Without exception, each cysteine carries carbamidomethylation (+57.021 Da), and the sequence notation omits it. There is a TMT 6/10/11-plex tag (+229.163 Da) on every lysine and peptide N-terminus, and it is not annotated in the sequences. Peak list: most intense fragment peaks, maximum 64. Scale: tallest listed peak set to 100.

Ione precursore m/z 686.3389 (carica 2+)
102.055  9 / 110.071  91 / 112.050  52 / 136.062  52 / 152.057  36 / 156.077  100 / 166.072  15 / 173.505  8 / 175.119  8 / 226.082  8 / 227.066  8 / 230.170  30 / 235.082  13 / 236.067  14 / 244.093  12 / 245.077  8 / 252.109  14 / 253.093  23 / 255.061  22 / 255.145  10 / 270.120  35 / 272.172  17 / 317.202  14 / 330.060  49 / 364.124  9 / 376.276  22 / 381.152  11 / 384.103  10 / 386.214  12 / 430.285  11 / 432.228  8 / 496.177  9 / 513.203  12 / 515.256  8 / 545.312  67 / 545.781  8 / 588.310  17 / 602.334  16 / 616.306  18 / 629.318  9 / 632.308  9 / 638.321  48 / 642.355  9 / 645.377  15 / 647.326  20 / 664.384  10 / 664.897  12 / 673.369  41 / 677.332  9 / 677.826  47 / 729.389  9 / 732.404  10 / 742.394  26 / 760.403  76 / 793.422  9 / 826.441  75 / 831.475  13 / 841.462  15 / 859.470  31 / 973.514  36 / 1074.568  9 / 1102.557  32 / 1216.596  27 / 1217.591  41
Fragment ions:
| m/z | ion |
|---|---|
| 156.077 | y1 |
| 270.120 | y2 |
| 513.203 | y4 |
| 317.202 | b1 |
| 430.285 | b2 |
| 545.312 | b3 |
| 602.334 | b4 |
| 673.369 | b5 |
| 760.403 | b6 |
| 859.470 | b7 |
| 973.514 | b8 |
| 1102.557 | b9 |
| 1216.596 | b10 |
| 252.109 | y2-18 |
| 253.093 | y2-17 |
| 381.152 | y3-18 |
| 496.177 | y4-17 |
| 742.394 | b6-18 |
| 841.462 | b7-18 |
| 645.377 | a5 |
| 732.404 | a6 |
| 831.475 | a7 |
| 1074.568 | a9 |
| 677.332 | precursor-18^2 |
| 677.826 | precursor-17^2 |
| 226.082 | internal NE-18 |
| 244.093 | internal NE |
| 102.055 | E immonium |
| 110.071 | H immonium |
| 230.170 | tag ion |
Candidate: SLDGASVNENH (prob. 99%)
PTMs: only the fixed ones | Formula: C53[13C]4H91N16[15N]O22 | Calculated mass: 1370.6629 Da | Bond coverage: 10 of 10 | Precursor neutral mass: 1370.663 Da

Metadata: The sample analysed here came from Homo sapiens. Sample conditions: material: pituitary tumour tissue; clinical group: non-functioning pituitary tumour; extract: TiO2 phosphopeptide enrichment; tmt channels: non-invasive/non-recurrent (126), invasive (127, 129), recurrent (130); fraction: bRPLC fraction 10. Proteolysis: trypsin. Measured on LTQ Orbitrap (HCD).